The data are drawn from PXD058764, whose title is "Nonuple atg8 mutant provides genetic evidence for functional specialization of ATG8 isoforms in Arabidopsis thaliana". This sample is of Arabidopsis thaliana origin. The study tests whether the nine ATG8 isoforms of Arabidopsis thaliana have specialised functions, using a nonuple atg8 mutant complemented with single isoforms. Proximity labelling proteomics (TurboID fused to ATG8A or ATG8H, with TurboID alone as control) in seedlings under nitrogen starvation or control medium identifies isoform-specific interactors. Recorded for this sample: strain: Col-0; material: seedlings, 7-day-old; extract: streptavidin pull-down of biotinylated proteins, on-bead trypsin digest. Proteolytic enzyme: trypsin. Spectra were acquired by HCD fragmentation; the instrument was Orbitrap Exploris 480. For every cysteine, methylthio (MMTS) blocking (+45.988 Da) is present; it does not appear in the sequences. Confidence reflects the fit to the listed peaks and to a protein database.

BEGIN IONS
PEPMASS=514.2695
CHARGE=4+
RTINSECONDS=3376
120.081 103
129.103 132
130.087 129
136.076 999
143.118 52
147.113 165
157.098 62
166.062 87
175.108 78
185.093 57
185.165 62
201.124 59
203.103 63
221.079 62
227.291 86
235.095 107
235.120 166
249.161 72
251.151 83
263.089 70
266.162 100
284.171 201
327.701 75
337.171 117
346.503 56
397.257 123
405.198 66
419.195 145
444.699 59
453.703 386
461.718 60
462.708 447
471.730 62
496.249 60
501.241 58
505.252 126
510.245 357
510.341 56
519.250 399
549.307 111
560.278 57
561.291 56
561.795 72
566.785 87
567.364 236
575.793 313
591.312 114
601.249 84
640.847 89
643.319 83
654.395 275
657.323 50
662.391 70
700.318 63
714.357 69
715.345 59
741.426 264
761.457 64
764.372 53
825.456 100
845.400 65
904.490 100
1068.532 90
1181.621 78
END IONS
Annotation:
- y1-H2O, 129.10
- y1-NH3, 130.09
- Y immonium, 136.08
- y1, 147.11
- internal-SL, 201.12
- b2, 235.12
- internal-LH, 251.15
- y2-H2O, 266.16
- y2, 284.17
- y6++, 327.70
- b10+++, 346.50
- y3, 397.26
- b8++, 419.20
- b9-H2O++, 453.70
- b9++, 462.71
- b10-H2O++, 510.25
- y4, 510.34
- b10++, 519.25
- b11-H2O++, 566.79
- y5, 567.36
- b11++, 575.79
- b6, 601.25
- y6, 654.40
- b12++, 657.32
- b7, 700.32
- y7, 741.43
- y8, 904.49
Top candidate: PHGHGDVHSLLYSSGLLHK - 99%
Mods: none
Molecular formula: C92H140N28O26
Precursor mass error: -0.2 ppm
Cleavages seen: 14 of 18
Precursor neutral mass: 2053.049 Da
Residues whose order the peaks leave open: P1-H2, G3-D6